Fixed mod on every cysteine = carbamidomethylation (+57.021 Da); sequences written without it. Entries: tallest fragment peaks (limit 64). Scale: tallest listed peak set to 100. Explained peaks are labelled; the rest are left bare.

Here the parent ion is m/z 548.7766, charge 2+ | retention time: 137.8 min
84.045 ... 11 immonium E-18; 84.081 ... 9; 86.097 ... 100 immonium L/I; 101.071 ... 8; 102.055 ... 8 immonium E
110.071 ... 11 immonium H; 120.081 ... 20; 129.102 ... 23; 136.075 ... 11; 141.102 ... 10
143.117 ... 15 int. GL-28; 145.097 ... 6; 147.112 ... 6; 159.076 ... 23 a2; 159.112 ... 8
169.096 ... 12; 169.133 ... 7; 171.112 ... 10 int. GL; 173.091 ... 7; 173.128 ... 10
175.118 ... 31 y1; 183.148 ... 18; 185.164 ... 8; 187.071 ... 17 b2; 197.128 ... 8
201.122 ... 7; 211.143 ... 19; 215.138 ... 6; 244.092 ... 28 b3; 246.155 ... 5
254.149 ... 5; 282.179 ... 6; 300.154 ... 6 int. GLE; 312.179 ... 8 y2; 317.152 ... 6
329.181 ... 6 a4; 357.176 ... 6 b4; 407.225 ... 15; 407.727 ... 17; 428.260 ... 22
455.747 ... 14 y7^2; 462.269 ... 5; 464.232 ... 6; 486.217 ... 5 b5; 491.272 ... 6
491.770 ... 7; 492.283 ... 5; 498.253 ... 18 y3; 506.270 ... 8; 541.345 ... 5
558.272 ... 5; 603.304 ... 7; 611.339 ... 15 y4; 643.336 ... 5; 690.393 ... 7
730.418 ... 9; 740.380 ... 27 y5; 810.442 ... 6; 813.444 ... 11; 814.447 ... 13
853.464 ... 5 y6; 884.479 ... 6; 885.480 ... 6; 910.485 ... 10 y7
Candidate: DAGLEIWHR
Confidence: 99%
PTMs: none | Molecular formula: C49H73N15O14 | Precursor mass error: -6.8 ppm | Intensity explained: 48% | Observed mass: 1095.539 Da
Likely interfering peptide: LPAPILDEAR [z=2] - 211.143 [b2], 246.155 [y2], 282.179 [b3], 603.304 [y5], 813.444 [y7], 884.479 [y8]

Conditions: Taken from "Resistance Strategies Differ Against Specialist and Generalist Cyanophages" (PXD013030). Experimental condition: organism: Synechococcus; treatment: cyanophage infection. The proteins underwent trypsin digestion. Tandem mass spectra were obtained on Q Exactive by means of HCD fragmentation.